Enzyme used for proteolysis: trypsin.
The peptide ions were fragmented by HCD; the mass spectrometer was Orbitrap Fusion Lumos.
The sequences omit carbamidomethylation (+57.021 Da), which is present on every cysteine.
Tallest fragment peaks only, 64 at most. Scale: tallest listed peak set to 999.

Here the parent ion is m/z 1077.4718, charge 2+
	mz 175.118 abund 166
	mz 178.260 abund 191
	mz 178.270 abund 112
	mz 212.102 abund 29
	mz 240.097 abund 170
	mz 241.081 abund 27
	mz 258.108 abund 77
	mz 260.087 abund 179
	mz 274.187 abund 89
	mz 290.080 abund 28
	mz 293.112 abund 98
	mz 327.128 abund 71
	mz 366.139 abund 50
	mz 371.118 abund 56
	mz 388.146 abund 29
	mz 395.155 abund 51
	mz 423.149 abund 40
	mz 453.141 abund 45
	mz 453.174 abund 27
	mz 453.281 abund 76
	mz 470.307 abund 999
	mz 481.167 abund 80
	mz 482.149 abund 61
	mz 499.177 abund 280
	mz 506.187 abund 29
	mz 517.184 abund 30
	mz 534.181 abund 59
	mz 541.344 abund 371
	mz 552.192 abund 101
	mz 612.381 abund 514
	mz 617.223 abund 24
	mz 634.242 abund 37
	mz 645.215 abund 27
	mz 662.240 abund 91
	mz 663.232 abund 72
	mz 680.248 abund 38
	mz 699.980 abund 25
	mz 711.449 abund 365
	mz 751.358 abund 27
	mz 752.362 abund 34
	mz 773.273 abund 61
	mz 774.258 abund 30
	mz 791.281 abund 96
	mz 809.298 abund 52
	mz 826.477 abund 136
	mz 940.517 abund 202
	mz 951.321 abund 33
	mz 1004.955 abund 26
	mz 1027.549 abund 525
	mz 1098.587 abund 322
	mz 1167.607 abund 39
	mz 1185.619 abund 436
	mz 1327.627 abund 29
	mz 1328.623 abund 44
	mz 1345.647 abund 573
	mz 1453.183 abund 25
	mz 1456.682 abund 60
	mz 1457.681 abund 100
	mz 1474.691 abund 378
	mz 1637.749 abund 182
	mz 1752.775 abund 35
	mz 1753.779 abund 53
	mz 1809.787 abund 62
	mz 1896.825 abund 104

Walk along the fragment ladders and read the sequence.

Neutral precursor mass: 2152.929 Da, from m/z 1077.4718 at charge 2+.

The y-ion series, read from the C-terminus, with a start of 19.018 (water plus a proton):
y1 175.118: +156.100 = R
y2 274.187: +99.069 = V
y4 470.307: +196.120 = a gap that fits P + V (order open)
y5 541.344: +71.037 = A
y6 612.381: +71.037 = A
y7 711.449: +99.068 = V
y8 826.477: +115.028 = D
y9 940.517: +114.040 = N
y10 1027.549: +87.032 = S
y11 1098.587: +71.038 = A
y12 1185.619: +87.032 = S
y13 1345.647: +160.028 = C(+57.02)
y14 1474.691: +129.044 = E
y15 1637.749: +163.058 = Y
y16 1752.775: +115.026 = D
y17 1809.787: +57.012 = G
y18 1896.825: +87.038 = S
Intact peptide (MH+) less the final y ion: 257.11 = a gap that fits A + W, or E + Q (order open)

b series (read from the N-terminus; start 1.007, a proton):
b2 258.108: +257.101 = a gap that fits A + W, or C(+57.02) + P, or E + Q (order open)
b 517.184: +259.076 = a gap, not read here
b 680.248: +163.064 = Y
b 809.298: +129.050 = E

Combined: <gap 257.101>SGDYECSASNDVAA<gap 196.120>VR. These steps give only the mass of each gap.

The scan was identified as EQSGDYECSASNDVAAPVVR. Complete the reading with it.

257.101: EQ, 257.101 by calculation
196.120: PV, 196.121 by calculation
Peptide mass: 2152.933 Da (calculated).

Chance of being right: 0.99
Peaks accounted for:
* 175.118 = y1
* 274.187 = y2
* 470.307 = y4
* 541.344 = y5
* 612.381 = y6
* 711.449 = y7
* 826.477 = y8
* 940.517 = y9
* 1027.549 = y10
* 1098.587 = y11
* 1185.619 = y12
* 1345.647 = y13
* 1474.691 = y14
* 1637.749 = y15
* 1752.775 = y16
* 1809.787 = y17
* 1896.825 = y18
* 258.108 = b2
* 517.184 = b5
* 680.248 = b6
* 809.298 = b7
* 453.281 = y4-NH3
* 1167.607 = y12-H2O
* 1327.627 = y13-H2O
* 1328.623 = y13-NH3
* 1456.682 = y14-H2O
* 240.097 = b2-H2O
* 241.081 = b2-NH3
* 327.128 = b3-H2O
* 499.177 = b5-H2O
* 662.240 = b6-H2O
* 791.281 = b7-H2O
* 260.087 = int. SGD
* 290.080 = int. EC
* 293.112 = int. YE
* 388.146 = int. QSGD
* 423.149 = int. SGDY
* 453.141 = int. YEC
* 1457.681 = y14-H2O 13C
* 1753.779 = y16 13C